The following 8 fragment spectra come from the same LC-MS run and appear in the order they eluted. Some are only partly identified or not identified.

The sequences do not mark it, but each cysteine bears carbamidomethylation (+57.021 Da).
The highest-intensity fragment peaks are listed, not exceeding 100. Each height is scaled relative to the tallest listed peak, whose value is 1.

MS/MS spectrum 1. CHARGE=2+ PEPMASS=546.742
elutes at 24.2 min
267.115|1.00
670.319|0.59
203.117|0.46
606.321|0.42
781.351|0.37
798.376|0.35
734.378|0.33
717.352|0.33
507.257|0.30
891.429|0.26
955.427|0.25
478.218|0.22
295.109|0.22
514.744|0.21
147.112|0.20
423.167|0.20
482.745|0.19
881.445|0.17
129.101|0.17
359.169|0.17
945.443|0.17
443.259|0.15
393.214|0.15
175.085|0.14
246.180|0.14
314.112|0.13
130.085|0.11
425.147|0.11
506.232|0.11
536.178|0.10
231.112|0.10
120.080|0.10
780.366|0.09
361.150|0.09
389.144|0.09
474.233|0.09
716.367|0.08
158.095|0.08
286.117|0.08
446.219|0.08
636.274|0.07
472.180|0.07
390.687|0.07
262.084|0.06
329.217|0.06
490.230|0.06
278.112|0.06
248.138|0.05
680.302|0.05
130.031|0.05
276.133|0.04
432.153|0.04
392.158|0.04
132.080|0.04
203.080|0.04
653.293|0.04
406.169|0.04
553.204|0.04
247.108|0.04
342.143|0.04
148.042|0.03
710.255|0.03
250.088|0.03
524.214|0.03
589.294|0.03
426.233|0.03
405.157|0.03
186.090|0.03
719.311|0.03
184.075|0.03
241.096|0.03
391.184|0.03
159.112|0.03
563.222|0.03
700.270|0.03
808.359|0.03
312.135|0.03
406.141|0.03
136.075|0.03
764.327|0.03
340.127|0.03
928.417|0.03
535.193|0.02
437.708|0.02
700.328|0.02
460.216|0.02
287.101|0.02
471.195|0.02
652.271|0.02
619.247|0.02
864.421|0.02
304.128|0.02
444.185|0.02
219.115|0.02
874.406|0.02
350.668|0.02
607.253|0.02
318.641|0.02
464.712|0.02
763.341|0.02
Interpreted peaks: 120.080: immonium F | 129.101: y1-H2O+ | 130.085: y1-NH3+ | 136.075: immonium Y | 147.112: y1+ | 231.112: b2-CH4SO+ | 246.180: y2+ | 267.115: a2+ | 295.109: b2+ | 329.217: y3-CH4SO+ | 359.169: b3-CH4SO+ | 361.150: int(NM[Oxidation]V) | 393.214: y3+ | 405.157: b3-H2O+ | 406.141: b3-NH3+ | 406.169: int(QYN) | 423.167: b3+ | 425.147: int(YNM[Oxidation]) | 443.259: y4-CH4SO+ | 464.712: y7-NH3++ | 490.230: y4-NH3+ | 507.257: y4+ | 514.744: p-CH4SO++ | 524.214: int(YNM[Oxidation]V) | 553.204: int(QYNM[Oxidation]) | 606.321: y5-CH4SO+ | 636.274: b5-CH4SO+ | 653.293: y5-NH3+ | 670.319: y5+ | 700.270: b5+ | 734.378: y6-CH4SO+ | 781.351: y6-NH3+ | 798.376: y6+ | 881.445: y7-CH4SO+ | 928.417: y7-NH3+ | 945.443: y7+
Proposed sequence: M[Oxidation]FQYNM[Oxidation]VK
Confidence in the match: high, 99%
Alternatives: none
Backbone bonds with an ion: 7 of 7
Protein's organism: Flavobacterium johnsoniae
Observed mass: 1091.469 Da

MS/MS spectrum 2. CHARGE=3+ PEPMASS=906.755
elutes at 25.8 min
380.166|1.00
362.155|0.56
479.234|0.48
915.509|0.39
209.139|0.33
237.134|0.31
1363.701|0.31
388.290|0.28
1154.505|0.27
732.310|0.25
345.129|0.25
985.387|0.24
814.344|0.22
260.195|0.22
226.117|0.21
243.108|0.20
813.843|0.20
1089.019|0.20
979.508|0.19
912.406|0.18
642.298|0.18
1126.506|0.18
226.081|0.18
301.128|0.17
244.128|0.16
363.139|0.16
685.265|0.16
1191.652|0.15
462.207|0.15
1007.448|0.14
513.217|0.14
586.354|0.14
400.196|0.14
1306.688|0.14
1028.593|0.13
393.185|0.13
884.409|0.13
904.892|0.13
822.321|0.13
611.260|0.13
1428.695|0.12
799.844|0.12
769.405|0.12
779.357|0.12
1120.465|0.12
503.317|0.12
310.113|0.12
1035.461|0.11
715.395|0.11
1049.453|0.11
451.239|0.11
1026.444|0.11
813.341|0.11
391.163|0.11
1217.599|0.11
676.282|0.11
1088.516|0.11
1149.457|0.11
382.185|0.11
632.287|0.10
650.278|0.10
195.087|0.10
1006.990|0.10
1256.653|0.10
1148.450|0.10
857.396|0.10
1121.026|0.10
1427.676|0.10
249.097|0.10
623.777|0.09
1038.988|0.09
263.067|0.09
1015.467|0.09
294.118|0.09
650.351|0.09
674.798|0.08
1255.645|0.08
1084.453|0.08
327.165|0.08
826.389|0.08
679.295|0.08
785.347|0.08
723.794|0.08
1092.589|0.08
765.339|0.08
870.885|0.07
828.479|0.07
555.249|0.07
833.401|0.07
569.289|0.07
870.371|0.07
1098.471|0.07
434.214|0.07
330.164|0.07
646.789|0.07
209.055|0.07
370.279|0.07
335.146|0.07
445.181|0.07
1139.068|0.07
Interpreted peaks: 226.081: b2-NH3+ | 243.108: b2+ | 260.195: y2+ | 310.113: int(HGD) | 330.164: int(SLE) | 362.155: b3-H2O+ | 363.139: b3-NH3+ | 370.279: y3-H2O+ | 380.166: b3+ | 388.290: y3+ | 391.163: int(M[Oxidation]DK) | 400.196: int(HVY) | 451.239: a4+ | 462.207: b4-NH3+ | 479.234: b4+ | 503.317: y4+ | 586.354: y5-CH4SO+ | 642.298: b5+ | 650.351: y5+ | 674.798: b12++ | 715.395: y6-CH4SO+ | 723.794: b13-NH3++ | 732.310: b13++ | 779.357: b6+ | 813.843: b14++ | 814.344: b14++ isotope | 828.479: y7-CH4SO+ | 904.892: b16-H2O++ | 915.509: y8-CH4SO+ | 979.508: y8+ | 1006.990: y18-CH4SO++ | 1007.448: b9+ | 1026.444: b18-NH3++ | 1028.593: y9-CH4SO+ | 1038.988: y18++ | 1092.589: y9+ | 1126.506: a10+ | 1154.505: b10+ | 1191.652: y10-CH4SO+ | 1255.645: y10+ | 1256.653: y10+ isotope | 1306.688: y11-CH4SO+ | 1363.701: y12-CH4SO+
Proposed sequence: NQHVYHGGNFHGDYISLEM[Oxidation]DKLK
Confidence in the match: high, 99%
Alternatives: none
Backbone bonds with an ion: 15 of 22
Protein's organism: Flavobacterium johnsoniae
Observed mass: 2717.243 Da

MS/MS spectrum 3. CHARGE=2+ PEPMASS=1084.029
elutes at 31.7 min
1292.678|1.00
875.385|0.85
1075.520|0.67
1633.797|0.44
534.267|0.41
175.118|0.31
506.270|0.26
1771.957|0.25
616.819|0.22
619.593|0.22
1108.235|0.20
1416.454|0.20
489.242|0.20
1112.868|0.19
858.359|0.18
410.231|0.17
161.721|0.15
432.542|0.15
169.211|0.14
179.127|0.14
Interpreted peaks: 175.118: y1+ | 506.270: a4+ | 534.267: b4+ | 858.359: b7-NH3+ | 875.385: b7+ | 1075.520: p-NH3++ | 1292.678: y11+ | 1633.797: y14+
Proposed sequence: RTFEPEDIGPNIQLHMNR
Confidence in the match: low, 60%
Alternatives: something unlisted [low, 40%]
Observed mass: 2166.043 Da

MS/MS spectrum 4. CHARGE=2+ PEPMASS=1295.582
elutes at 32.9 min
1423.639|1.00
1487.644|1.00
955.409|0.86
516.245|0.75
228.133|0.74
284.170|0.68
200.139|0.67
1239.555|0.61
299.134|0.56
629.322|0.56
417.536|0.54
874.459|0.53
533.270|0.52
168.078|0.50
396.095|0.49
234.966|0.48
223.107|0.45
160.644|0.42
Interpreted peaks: 200.139: a2+ | 228.133: b2+ | 284.170: y2+ | 299.134: int(PSN) | 516.245: b5-NH3+ | 533.270: b5+ | 629.322: b6-NH3+ | 874.459: b8+ | 955.409: y8-CH4SO+ | 1239.555: y11-CH4SO+ | 1423.639: y13-CH4SO+ | 1487.644: y13+
Proposed sequence: NITGFIVENDPSNGISM[Oxidation]NEEEHK
Confidence in the match: low, 60%
Alternatives: something unlisted [low, 40%]
Observed mass: 2589.149 Da

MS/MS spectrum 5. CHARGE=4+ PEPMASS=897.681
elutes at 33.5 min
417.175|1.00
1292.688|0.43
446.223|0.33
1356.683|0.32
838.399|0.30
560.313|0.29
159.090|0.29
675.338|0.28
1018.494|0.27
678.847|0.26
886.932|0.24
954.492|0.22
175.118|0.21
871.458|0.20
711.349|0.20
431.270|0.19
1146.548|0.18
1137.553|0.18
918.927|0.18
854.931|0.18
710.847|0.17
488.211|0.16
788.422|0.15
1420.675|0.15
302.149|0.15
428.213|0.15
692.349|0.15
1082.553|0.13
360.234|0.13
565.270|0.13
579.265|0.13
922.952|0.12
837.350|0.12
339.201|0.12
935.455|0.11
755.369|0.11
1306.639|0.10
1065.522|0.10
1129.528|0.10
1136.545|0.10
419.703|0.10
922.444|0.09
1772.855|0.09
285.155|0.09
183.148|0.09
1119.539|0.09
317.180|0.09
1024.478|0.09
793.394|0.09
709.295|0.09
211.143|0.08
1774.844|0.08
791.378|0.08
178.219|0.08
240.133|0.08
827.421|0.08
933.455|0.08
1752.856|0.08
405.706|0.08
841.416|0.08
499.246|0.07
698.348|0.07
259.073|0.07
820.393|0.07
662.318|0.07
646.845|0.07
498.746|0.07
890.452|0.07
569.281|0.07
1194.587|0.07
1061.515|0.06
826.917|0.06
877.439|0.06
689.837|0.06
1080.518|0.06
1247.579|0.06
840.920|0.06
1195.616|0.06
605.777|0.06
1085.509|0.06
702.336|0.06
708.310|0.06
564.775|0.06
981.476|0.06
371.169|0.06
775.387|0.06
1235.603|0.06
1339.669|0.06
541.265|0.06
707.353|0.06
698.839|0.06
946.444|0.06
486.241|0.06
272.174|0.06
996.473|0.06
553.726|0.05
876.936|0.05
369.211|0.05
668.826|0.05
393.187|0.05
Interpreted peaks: 159.090: immonium W | 175.118: y1+ | 285.155: int(QGV) | 302.149: int(PGF) | 317.180: b3+ | 339.201: int(PLQ) | 360.234: y3+ | 393.187: int(PASH) | 417.175: int(PGFD) | 419.703: b8++ | 428.213: b4-H2O+ | 431.270: y4+ | 446.223: b4+ | 560.313: y5+ | 569.281: b10++ | 579.265: int(PASHW) | 605.777: y10++ | 662.318: y11++ | 675.338: y6+ | 678.847: y12-CH4SO++ | 689.837: b13-H2O++ | 692.349: int(PASHWI) | 698.839: b13++ | 702.336: y12-NH3++ | 710.847: y12++ | 711.349: y12++ isotope | 788.422: y7+ | 791.378: b15++ | 793.394: b23+++ | 820.393: b8-H2O+ | 838.399: b8+ | 840.920: b16++ | 841.416: b16++ isotope | 871.458: y8-CH4SO+ | 886.932: y16-CH4SO++ | 918.927: y16++ | 935.455: y8+ | 1018.494: b20-NH3++ | 1024.478: b9+ | 1119.539: b10-H2O+ | 1137.553: b10+ | 1146.548: y10-CH4SO+ | 1356.683: y12-CH4SO+ | 1420.675: y12+ | 1772.855: y16-CH4SO+
Proposed sequence: STKEPASHWITGTQGVAPGFDPLQM[Oxidation]M[Oxidation]IDEAGKR
Confidence in the match: high, 99%
Alternatives: none
Backbone bonds with an ion: 19 of 32
Protein's organism: Flavobacterium johnsoniae
Observed mass: 3586.695 Da

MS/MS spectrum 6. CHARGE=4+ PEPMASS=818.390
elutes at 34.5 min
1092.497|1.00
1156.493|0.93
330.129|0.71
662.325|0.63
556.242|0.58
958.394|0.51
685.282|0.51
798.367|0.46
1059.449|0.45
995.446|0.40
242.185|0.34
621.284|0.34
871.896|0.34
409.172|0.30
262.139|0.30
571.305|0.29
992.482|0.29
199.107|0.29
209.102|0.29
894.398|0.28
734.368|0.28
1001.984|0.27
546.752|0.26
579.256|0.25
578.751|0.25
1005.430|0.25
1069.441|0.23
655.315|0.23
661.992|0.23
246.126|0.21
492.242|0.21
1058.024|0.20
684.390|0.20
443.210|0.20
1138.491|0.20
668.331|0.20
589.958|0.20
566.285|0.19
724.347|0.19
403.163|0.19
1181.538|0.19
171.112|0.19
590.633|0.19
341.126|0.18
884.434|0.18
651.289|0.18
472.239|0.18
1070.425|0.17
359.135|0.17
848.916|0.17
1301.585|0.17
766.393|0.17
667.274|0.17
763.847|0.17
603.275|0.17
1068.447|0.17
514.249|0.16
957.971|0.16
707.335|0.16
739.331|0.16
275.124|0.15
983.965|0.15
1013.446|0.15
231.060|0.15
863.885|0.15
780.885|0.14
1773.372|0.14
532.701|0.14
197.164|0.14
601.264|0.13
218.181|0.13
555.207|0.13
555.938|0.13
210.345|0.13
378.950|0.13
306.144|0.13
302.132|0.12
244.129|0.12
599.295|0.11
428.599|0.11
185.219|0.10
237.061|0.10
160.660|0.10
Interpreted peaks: 242.185: b2+ | 244.129: y2-H2O+ | 262.139: y2+ | 306.144: int(AFS) | 330.129: int(DDV) | 341.126: int(PTC-H2O) | 359.135: int(PTC) | 403.163: int(CLE) | 409.172: y3+ | 443.210: int(DDVL) | 472.239: b4+ | 492.242: y4-CH4SO+ | 546.752: y9-CH4SO++ | 556.242: y4+ | 566.285: b15+++ | 571.305: b5+ | 578.751: y9++ | 579.256: y9++ isotope | 589.958: b16+++ | 601.264: int(PTCLE) | 621.284: y5-CH4SO+ | 655.315: b12++ | 667.274: y5-H2O+ | 684.390: b6+ | 685.282: y5+ | 734.368: y6-CH4SO+ | 798.367: y6+ | 848.916: b15++ | 884.434: b16++ | 894.398: y7-CH4SO+ | 957.971: b17++ | 958.394: y7+ | 992.482: b18-H2O++ | 995.446: y8-CH4SO+ | 1058.024: b19++ | 1059.449: y8+ | 1092.497: y9-CH4SO+ | 1138.491: y9-H2O+ | 1156.493: y9+
Proposed sequence: LKDDVLANSSEHLHHAFSLPTCLEFM[Oxidation]DK
Confidence in the match: high, 99%
Alternatives: none
Backbone bonds with an ion: 16 of 27
Protein's organism: Flavobacterium johnsoniae
Observed mass: 3269.531 Da

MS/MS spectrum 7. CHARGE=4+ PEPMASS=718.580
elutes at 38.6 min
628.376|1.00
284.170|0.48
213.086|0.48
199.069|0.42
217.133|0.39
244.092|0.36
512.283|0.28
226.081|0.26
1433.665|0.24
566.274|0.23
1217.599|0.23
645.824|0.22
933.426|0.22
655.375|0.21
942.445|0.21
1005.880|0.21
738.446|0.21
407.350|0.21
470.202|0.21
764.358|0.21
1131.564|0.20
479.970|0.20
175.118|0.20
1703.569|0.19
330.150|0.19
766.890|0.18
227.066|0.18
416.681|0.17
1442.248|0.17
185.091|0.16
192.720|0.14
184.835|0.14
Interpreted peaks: 226.081: b2-H2O+ | 227.066: b2-NH3+ | 244.092: b2+ | 284.170: y2+ | 470.202: b4-H2O+ | 512.283: y4+ | 738.446: y6+ | 764.358: int(PFKDFE) | 1217.599: y10+ | 1433.665: y12+
Proposed sequence: ENPFKDFEIGNM[Oxidation]SESNYDLIDLHK
Confidence in the match: fairly high, 90%
Alternatives: none
Backbone bonds with an ion: 6 of 23
Protein's organism: Flavobacterium johnsoniae
Observed mass: 2870.291 Da

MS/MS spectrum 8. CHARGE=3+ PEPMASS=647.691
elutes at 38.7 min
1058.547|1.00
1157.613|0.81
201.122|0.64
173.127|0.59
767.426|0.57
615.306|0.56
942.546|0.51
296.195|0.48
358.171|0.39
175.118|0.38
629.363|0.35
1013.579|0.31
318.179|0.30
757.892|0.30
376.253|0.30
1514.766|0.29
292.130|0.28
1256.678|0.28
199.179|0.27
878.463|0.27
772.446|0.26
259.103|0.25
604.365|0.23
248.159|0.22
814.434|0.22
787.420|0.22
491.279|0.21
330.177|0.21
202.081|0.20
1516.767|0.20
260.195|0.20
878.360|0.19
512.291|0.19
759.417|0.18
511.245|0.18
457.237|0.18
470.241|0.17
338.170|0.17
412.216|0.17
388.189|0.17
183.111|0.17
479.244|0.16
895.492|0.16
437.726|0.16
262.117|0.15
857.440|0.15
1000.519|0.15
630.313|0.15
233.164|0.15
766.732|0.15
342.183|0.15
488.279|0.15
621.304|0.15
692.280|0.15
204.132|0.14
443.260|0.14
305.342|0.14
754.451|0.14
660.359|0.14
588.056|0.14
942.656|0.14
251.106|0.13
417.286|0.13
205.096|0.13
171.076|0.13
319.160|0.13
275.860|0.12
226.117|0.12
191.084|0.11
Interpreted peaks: 173.127: a2+ | 183.111: b2-H2O+ | 201.122: b2+ | 248.159: y2+ | 259.103: int(SGN) | 296.195: b3-H2O+ | 358.171: int(SGNV) | 376.253: y3+ | 491.279: y4+ | 604.365: y5+ | 757.892: y13++ | 767.426: y6+ | 814.434: y14++ | 878.463: y7-NH3+ | 1058.547: y8+ | 1157.613: y9+ | 1256.678: y10+ | 1514.766: y13+
Proposed sequence: ISLISGNVVYQYLDKTK
Confidence in the match: high, 99%
Alternatives: none
Backbone bonds with an ion: 11 of 16
Protein's organism: Flavobacterium johnsoniae
Observed mass: 1940.051 Da

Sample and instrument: Organism: Flavobacterium johnsoniae UW101. Recorded for this sample: strain: UW101; material: soluble fraction; extract: SDS-PAGE gel bands, trypsin digest. The peptides result from digestion with trypsin. The peptides were measured on Orbitrap Fusion Lumos.